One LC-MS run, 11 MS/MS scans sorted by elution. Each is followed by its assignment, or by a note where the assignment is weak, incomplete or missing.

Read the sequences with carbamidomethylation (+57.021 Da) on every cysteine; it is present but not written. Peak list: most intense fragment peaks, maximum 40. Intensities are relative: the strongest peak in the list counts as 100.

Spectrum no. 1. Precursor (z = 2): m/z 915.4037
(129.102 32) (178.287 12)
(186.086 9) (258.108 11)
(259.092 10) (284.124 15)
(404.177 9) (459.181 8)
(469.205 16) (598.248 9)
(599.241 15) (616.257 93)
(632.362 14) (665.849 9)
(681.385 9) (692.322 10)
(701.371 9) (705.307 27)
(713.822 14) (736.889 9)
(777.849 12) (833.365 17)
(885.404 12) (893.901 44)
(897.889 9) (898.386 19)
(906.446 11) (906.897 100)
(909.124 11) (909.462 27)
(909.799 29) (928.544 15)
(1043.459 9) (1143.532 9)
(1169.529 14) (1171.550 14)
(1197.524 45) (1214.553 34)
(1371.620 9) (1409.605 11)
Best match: no confident match
Neutral mass: 1828.793 Da

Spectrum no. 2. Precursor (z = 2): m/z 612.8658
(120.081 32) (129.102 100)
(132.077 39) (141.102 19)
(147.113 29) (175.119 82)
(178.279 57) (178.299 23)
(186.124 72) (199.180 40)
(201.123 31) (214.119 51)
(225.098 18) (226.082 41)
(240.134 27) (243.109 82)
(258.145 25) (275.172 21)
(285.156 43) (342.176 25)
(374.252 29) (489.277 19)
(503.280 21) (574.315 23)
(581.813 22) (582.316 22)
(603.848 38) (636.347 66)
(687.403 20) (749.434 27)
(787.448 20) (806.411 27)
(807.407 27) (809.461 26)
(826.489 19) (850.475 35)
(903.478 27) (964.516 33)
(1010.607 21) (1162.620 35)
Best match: NVALGEPLRVR via the M+1 peak
Chance of being right: 70%
Neutral mass: 1223.717 Da (M+1 peak)
Annotated peaks: 175.12 y(1)+; 186.12 a(2)+; 214.12 b(2)+; 285.16 b(3)+; 603.85 prec-NH3++; 809.46 y(7)-NH3+; 826.49 y(7)+; 1010.61 y(9)+

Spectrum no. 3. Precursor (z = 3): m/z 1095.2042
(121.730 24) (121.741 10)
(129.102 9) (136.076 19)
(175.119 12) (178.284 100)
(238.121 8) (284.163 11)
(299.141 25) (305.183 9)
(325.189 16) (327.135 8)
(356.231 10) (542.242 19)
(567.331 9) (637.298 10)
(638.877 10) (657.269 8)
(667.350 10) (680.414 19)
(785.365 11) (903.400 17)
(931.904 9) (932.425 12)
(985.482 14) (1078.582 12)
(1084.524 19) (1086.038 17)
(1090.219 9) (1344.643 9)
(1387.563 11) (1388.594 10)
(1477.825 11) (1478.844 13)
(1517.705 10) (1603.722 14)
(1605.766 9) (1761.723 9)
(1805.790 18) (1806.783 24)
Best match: KNLPVQPSAQTVTLPTGYSSESCSLSNMASK via the M+1 peak
Chance of being right: 60%
Neutral mass: 3282.591 Da (M+1 peak)
Annotated peaks: 129.10 y(1)-H2O+; 136.08 immonium Y; 305.18 y(3)+; 325.19 internal NLP; 356.23 b(3)+; 637.30 y(6)+; 680.41 b(6)+; 903.40 y(17)++; 1387.56 y(13)+; 1477.83 b(14)+; 1805.79 y(17)+; 1806.78 y(17)+ M+1

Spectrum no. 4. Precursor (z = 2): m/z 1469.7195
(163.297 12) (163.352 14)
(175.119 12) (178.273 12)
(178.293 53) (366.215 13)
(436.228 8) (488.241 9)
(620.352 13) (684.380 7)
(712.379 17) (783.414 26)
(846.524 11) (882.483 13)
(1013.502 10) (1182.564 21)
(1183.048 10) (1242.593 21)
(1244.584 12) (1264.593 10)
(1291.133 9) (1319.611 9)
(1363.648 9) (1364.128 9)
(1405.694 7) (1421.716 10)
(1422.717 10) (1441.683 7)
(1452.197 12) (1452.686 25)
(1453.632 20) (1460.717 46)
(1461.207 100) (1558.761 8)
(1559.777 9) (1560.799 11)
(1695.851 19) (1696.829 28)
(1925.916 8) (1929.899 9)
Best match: VIAQYHAVMNDHHTSEEELLAIFNR via the M+1 peak
Chance of being right: 80%
Also possible: VIAQYHAVMN[Deamidated]DHHTSEEELLAIFNR [5%]
Taxon: Mus musculus
Neutral mass: 2937.424 Da (M+1 peak)
Annotated peaks, taking the likeliest candidate: 175.12 y(1)+; 436.23 y(3)+; 620.35 y(5)+; 684.38 a(6)+; 712.38 b(6)+; 783.41 b(7)+; 846.52 y(7)+; 882.48 b(8)+; 1242.59 b(11)+; 1421.72 y(12)+; 1422.72 y(12)+ M+1; 1460.72 prec-NH3++; 1461.21 prec-NH3++ M+1; 1695.85 y(14)+

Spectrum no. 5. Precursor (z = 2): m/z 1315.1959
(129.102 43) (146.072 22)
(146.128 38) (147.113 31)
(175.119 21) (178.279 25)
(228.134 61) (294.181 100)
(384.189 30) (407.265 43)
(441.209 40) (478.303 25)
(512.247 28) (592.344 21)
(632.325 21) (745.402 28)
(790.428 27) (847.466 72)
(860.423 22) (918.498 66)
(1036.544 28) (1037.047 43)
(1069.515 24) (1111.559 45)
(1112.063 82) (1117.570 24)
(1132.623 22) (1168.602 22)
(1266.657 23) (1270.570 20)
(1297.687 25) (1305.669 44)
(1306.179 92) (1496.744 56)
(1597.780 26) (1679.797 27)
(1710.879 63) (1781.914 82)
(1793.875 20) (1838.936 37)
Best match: INISEGNCPERIITLAGPTNAIFK via the M+1 peak
Chance of being right: 99%
Modifications: only the fixed ones
Theoretical neutral mass: 2627.3741 Da
Intensity explained: 72%
Taxon: Mus musculus
Neutral mass: 2628.377 Da (M+1 peak)
Annotated peaks: 129.10 y(1)-H2O+; 147.11 y(1)+; 228.13 b(2)+; 294.18 y(2)+; 384.19 internal PTNA; 407.27 y(3)+; 478.30 y(4)+; 592.34 y(5)+; 847.47 y(8)+; 918.50 y(9)+; 1036.54 y(19)++; 1037.05 y(19)++ M+1; 1111.56 b(21)++; 1112.06 b(21)++ M+1; 1132.62 y(11)+; 1270.57 b(11)+; 1305.67 prec-H2O++; 1306.18 prec-NH3++; 1496.74 b(13)+; 1597.78 b(14)+; 1710.88 b(15)+; 1781.91 b(16)+; 1838.94 b(17)+

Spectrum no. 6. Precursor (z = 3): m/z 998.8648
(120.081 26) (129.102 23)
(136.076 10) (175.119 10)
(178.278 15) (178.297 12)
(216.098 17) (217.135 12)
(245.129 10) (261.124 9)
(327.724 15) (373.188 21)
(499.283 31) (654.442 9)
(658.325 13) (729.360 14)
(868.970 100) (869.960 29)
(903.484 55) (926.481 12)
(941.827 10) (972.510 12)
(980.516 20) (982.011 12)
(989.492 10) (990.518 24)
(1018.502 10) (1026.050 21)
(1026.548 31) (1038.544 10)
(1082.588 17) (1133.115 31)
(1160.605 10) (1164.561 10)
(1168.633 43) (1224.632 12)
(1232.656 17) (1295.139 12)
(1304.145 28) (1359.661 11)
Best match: LGDPFQATLAKDPETAELVPMDLIRPR via the M+1 peak
Chance of being right: 90%
Modifications: none
Theoretical neutral mass: 2992.5692 Da
Intensity explained: 71%
Taxon: Mus musculus
Neutral mass: 2993.573 Da (M+1 peak)
Annotated peaks: 120.08 immonium F; 175.12 y(1)+; 217.14 internal PF-CO; 245.13 internal PF; 327.72 y(5)++; 373.19 internal PFQ; 499.28 y(8)++; 654.44 y(5)+; 658.33 b(6)+; 729.36 b(7)+; 868.97 y(15)++; 903.48 y(24)+++; 926.48 y(16)++; 941.83 y(25)+++; 980.52 y(8)-NH3+; 982.01 y(17)-NH3++; 990.52 y(17)++; 1026.05 y(18)++; 1026.55 y(18)++ M+1; 1038.54 b(20)-H2O++; 1082.59 y(19)++; 1133.12 y(20)++; 1168.63 y(21)++; 1232.66 y(22)++

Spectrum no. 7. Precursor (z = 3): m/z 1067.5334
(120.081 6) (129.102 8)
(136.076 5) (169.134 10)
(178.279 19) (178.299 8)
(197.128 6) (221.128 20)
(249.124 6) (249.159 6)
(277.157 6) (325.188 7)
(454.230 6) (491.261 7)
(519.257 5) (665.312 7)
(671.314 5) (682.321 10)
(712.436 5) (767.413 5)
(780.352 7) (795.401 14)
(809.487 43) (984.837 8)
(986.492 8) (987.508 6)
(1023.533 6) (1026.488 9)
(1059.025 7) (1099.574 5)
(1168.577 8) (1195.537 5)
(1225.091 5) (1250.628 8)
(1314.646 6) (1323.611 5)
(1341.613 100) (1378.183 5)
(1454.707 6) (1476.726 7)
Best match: TFPVQEYFLEDCIQMTQFIPPPKDKK via the M+1 peak
Chance of being right: 45%
Also possible: TFPVQEYFLEDCIQ[Deamidated]MTQFIPPPKDKK [5%]; TFPVQEYFLEDCIQMTQ[Deamidated]FIPPPKDKK [5%]
Neutral mass: 3199.578 Da (M+1 peak)
Annotated peaks, taking the likeliest candidate: 120.08 immonium F; 129.10 y(1)-H2O+; 136.08 immonium Y; 221.13 a(2)+; 249.12 b(2)+; 325.19 internal PVQ; 454.23 internal PVQE; 712.44 y(6)+; 809.49 y(7)+; 1378.18 y(22)++; 1454.71 b(24)-NH3++

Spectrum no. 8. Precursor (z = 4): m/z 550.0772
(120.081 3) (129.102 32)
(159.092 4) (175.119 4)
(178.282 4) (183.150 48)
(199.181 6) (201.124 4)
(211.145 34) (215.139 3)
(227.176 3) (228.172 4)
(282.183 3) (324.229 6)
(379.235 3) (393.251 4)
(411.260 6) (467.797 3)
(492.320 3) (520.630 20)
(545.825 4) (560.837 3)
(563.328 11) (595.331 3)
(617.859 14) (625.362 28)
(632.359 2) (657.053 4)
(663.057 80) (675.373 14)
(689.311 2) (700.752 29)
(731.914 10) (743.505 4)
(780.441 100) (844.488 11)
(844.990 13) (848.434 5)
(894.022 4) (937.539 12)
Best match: PLISVKPLDNWLLIYTRR
Chance of being right: 99%
Modifications: none
Theoretical neutral mass: 2196.2783 Da
Intensity explained: 89%
Taxon: Mus musculus
Neutral mass: 2196.280 Da
Specificity: one end was not made by the enzyme
Annotated peaks: 159.09 immonium W; 175.12 y(1)+; 183.15 a(2)+; 199.18 internal LI-CO; 201.12 internal IS; 211.15 b(2)+; 227.18 internal LI; 228.17 internal VK; 324.23 b(3)+; 393.25 b(4)-H2O+; 411.26 b(4)+; 467.80 y(7)++; 492.32 b(5)-H2O+; 520.63 y(12)+++; 545.83 prec-NH3++++; 560.84 y(8)++; 563.33 y(13)+++; 595.33 y(4)+; 617.86 y(9)++; 625.36 y(15)+++; 632.36 b(11)++; 663.06 y(16)+++; 675.37 y(10)++; 700.75 y(17)+++; 731.91 y(11)++; 780.44 y(12)++; 844.49 y(13)++; 844.99 y(13)++ M+1; 894.02 y(14)++; 937.54 y(15)++

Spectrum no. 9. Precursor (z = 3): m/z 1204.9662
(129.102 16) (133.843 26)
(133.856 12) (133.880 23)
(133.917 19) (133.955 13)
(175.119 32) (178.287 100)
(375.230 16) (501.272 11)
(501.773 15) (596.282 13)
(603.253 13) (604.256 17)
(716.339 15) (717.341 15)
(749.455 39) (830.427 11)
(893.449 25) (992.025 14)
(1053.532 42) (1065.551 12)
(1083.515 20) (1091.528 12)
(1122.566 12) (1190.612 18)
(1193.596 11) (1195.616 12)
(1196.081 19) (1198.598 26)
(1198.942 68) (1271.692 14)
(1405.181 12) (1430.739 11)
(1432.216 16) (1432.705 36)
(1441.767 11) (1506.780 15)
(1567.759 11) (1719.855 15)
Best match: IFLVSNLSPTRYDFPMLVTTWEHDLPAHRR via the M+1 peak
Chance of being right: 60%
Neutral mass: 3611.877 Da (M+1 peak)
Annotated peaks: 175.12 y(1)+; 375.23 y(6)++; 501.27 y(8)++; 501.77 y(8)++ M+1; 749.46 y(6)+; 1053.53 y(17)++; 1198.94 prec-NH3+++; 1432.22 b(24)++; 1432.71 b(24)++ M+1; 1506.78 b(13)+

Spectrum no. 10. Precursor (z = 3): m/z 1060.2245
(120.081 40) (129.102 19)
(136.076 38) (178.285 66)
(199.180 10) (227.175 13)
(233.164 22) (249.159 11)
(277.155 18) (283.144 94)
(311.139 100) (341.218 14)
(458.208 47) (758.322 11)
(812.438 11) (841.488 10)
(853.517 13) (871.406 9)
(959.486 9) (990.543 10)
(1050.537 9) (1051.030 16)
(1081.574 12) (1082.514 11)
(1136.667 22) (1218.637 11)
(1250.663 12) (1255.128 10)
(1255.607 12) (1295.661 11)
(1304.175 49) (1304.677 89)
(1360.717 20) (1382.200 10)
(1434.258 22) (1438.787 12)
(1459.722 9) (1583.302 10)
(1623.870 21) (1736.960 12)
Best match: FYFIGDDDLLEILGQSTNPSVIQSHLKK via the M+1 peak
Chance of being right: 90%
Modifications: none
Theoretical neutral mass: 3176.6394 Da
Intensity explained: 69%
Taxon: Mus musculus
Neutral mass: 3177.652 Da (M+1 peak)
Annotated peaks: 120.08 immonium F; 129.10 y(1)-H2O+; 136.08 immonium Y; 199.18 internal LL-CO; 227.18 internal LL; 283.14 a(2)+; 311.14 b(2)+; 341.22 internal VIQ; 458.21 b(3)+; 812.44 y(15)++; 853.52 y(7)+; 1136.67 y(10)+; 1295.66 y(24)-NH3++; 1304.18 y(24)++; 1304.68 y(24)++ M+1; 1360.72 y(25)++; 1434.26 y(26)++; 1438.79 y(13)+; 1623.87 y(15)+; 1736.96 y(16)+

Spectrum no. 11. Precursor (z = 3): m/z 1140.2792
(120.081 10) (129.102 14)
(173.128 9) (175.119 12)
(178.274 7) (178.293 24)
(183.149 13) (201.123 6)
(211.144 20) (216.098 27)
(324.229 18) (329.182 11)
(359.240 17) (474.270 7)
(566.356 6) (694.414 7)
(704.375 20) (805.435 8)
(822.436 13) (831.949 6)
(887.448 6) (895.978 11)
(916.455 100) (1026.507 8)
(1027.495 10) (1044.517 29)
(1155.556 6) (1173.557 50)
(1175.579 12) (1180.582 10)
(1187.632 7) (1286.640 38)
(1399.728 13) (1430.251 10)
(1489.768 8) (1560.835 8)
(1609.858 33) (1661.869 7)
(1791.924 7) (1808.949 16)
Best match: TNLQSADLISHPVLATFPLLLEQPDVMDALR via the M+1 peak
Chance of being right: 99%
Modifications: none
Theoretical neutral mass: 3416.8014 Da
Intensity explained: 85%
Taxon: Mus musculus
Neutral mass: 3417.816 Da (M+1 peak)
Annotated peaks: 120.08 immonium F; 173.13 internal IS-CO; 175.12 y(1)+; 183.15 internal PL-CO; 201.12 internal IS; 211.14 internal PL; 216.10 b(2)+; 324.23 internal PLL; 329.18 b(3)+; 359.24 y(3)+; 474.27 y(4)+; 566.36 internal PLLLE; 694.41 internal PLLLEQ; 704.38 y(6)+; 805.44 y(14)++; 822.44 b(16)-H2O++; 895.98 b(17)-H2O++; 916.46 y(8)+; 1026.51 b(10)-NH3+; 1027.50 y(9)-NH3+; 1044.52 y(9)+; 1155.56 y(10)-H2O+; 1173.56 y(10)+; 1180.58 b(11)+; 1286.64 y(11)+; 1399.73 y(12)+; 1560.84 b(15)+; 1609.86 y(14)+; 1661.87 b(16)+; 1791.92 b(17)-NH3+; 1808.95 b(17)+

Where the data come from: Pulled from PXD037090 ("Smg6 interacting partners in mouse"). Material from Mus musculus was analysed. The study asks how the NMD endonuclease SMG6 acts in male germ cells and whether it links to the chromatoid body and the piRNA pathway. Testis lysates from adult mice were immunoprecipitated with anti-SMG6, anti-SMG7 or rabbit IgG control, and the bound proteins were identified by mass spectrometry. Experimental condition: material: chromatoid body from testis; genotype: control (Smg6 floxed, Ngn3-Cre negative); extract: DDX4 immunoprecipitation (chromatoid body isolation). Peptides were generated by digestion with trypsin. Spectra were recorded on LTQ Orbitrap Elite using HCD fragmentation.